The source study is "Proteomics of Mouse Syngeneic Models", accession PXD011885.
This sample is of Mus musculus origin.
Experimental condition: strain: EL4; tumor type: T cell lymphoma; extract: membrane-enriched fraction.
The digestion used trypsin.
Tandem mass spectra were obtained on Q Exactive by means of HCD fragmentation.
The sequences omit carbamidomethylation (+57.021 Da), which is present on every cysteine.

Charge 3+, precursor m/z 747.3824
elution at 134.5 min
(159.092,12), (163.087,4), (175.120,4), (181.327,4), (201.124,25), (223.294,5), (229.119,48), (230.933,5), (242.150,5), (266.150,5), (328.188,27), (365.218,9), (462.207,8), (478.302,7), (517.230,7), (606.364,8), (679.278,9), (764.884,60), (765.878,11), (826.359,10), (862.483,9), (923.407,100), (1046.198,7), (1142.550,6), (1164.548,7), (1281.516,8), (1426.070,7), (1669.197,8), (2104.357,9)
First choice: DLVWPTPPAVLQPFQDTCR
How sure: 90%
Chemical formula: C102H154N26O29S | Precursor error: +7.0 ppm | Intensity explained: 81% | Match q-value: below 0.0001 | Protein match: Unconventional myosin-Ig (Myo1g, Q5SUA5) | Protein's organism: Mus musculus | Precursor neutral mass: 2239.125 Da
Fragment assignments: 175.120 (y_1), 679.278 (y_5), 826.359 (y_6), 923.407 (y_7), 462.207 (y_7(2+)), 1164.548 (y_9), 764.884 (y_13(2+)), 229.119 (b_2), 328.188 (b_3), 517.230 (y_8-18(2+)), 201.124 (a_2), 242.150 (internal LQ), 266.150 (internal PPA), 365.218 (internal PPAV), 478.302 (internal PPAVL), 606.364 (internal PPAVLQ), 159.092 (imm. W)